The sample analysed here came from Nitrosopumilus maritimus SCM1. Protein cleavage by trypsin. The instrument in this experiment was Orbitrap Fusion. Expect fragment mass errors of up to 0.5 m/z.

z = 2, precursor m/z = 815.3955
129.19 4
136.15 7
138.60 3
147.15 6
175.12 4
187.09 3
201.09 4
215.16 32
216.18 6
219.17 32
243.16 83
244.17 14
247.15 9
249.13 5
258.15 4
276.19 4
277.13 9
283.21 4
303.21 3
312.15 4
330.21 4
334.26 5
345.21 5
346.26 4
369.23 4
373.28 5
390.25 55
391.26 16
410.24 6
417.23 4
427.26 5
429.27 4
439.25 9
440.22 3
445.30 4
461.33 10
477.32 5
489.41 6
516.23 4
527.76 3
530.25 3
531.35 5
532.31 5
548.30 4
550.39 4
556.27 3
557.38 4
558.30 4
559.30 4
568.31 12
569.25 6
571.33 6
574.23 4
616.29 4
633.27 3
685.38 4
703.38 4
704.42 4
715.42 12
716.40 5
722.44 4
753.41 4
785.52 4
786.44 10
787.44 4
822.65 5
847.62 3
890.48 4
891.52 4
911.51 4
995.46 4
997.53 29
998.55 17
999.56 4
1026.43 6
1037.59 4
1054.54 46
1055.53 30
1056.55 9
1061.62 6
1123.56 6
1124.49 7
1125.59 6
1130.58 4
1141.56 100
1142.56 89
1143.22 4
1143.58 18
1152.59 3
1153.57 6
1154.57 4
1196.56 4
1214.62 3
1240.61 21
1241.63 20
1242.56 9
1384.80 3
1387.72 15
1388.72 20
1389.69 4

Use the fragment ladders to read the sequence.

Taking the precursor at m/z 815.3955 with its charge of 2+, we get a neutral mass of 1628.776 Da.

y series from the C-terminal end, starting value H2O + H+ (19.018):
y1 147.15: +128.13 = K/Q
y2 276.19: +129.04 = E
y3 439.25: +163.06 = Y
y4 568.31: +129.06 = E
y5 715.42: +147.11 = F
y6 786.44: +71.02 = A
y8 997.53: +211.09 = a gap (could be N + P, in either order)
y9 1054.54: +57.01 = G
y10 1141.56: +87.02 = S
y11 1240.61: +99.05 = V
y12 1387.72: +147.11 = F
The gap from the last y ion to the whole peptide (MH+) is 242.06, which corresponds to a gap (could be E + L/I, or K/Q + N, in either order)

b ladder from the N-terminus, baseline proton = 1.007:
b2 243.16: +242.15 = a gap (could be E + L/I, or K/Q + N, in either order)
b3 390.25: +147.09 = F
b4 489.41: +99.16 = V

Putting the steps together: [gap 242.15]FVSG[gap 211.09]AFEYE(K/Q). This is not a full sequence.

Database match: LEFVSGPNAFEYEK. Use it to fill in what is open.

- LE: calculated 242.127, observed 242.15
- PN: calculated 211.096, observed 211.09
Calculated mass 1628.772 Da; observed 1628.776 Da.

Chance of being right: 99%
Identified fragments: 129.19: y1-H2O, 136.15: Imm-Y, 147.15: y1, 215.16: a2, 243.16: b2, 258.15: y2-H2O, 276.19: y2, 390.25: b3, 391.26: b3+i, 439.25: y3, 440.22: y3+i, 461.33: a4, 489.41: b4, 527.76: y9(2+), 548.30: a5, 550.39: y4-H2O, 558.30: b5-H2O, 568.31: y4, 571.33: y10(2+), 715.42: y5, 716.40: y5+i, 786.44: y6, 787.44: y6+i, 997.53: y8, 998.55: y8+i, 1037.59: y9-NH3, 1054.54: y9, 1055.53: y9+i, 1123.56: y10-H2O, 1124.49: y10-NH3, 1125.59: y10-NH3+i, 1141.56: y10, 1142.56: y10+i, 1240.61: y11, 1241.63: y11+i, 1387.72: y12